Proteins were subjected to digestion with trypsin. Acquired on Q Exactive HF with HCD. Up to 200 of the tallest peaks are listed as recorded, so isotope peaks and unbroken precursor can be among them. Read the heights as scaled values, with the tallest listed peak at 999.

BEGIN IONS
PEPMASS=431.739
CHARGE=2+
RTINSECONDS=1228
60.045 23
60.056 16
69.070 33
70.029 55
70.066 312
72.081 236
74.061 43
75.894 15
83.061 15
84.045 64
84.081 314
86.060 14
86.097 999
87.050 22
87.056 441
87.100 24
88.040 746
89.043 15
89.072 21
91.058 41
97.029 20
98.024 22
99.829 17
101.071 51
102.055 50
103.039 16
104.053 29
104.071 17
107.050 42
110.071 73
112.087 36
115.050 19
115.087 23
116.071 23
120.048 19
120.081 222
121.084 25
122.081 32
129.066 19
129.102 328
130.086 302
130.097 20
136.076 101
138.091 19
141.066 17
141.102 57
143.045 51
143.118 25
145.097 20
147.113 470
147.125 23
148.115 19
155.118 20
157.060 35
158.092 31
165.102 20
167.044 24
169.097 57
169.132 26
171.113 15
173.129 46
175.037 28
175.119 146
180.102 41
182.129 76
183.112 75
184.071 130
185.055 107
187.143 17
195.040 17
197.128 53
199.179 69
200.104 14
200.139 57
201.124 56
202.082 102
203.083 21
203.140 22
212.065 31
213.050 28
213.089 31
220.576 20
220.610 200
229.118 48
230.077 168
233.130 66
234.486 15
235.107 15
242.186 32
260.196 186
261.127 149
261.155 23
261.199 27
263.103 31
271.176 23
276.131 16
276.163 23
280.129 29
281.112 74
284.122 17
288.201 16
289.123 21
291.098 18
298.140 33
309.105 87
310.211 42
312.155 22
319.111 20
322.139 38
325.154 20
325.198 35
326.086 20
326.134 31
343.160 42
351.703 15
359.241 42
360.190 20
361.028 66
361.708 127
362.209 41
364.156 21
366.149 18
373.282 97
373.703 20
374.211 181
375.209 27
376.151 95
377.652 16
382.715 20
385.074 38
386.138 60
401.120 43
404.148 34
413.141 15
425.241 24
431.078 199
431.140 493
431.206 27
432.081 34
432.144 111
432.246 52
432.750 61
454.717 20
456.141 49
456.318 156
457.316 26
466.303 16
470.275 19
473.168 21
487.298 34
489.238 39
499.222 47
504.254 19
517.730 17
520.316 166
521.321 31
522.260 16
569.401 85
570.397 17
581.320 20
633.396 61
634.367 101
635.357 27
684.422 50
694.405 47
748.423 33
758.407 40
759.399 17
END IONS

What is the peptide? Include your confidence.
NDIM[+15.9949]LIK
How sure: 99%

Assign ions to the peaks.
84.081: imm K-NH3
86.097: imm L/I
87.056: a1
87.100: imm L/I 13C
88.040: imm D
89.043: imm D 13C
104.053: imm M
129.102: y1-H2O
130.086: y1-NH3
147.113: y1
148.115: y1 13C
202.082: a2
203.083: a2 13C
212.065: b2-H2O
213.050: b2-NH3
230.077: b2
242.186: y2-H2O
260.196: y2
261.199: y2 13C
325.154: b3-H2O
326.134: b3-NH3
343.160: b3
373.282: y3
374.211: internal-IM[+15.9949]L
376.151: internal-DIM[+15.9949]
456.318: y4-CH4SO
473.168: b4-NH3
489.238: internal-DIM[+15.9949]L
520.316: y4
521.321: y4 13C
569.401: y5-CH4SO
633.396: y5
748.423: y6

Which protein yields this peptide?
Serine protease 1 (PRSS1, P00760, Bos taurus), residues 106 to 112; it is shared, with other genes numbering 1.

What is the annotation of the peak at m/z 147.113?
The peak at m/z 147.113 is the ion y1, which here means the last residue (K), charge 1+.

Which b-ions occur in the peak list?
b2 and b3.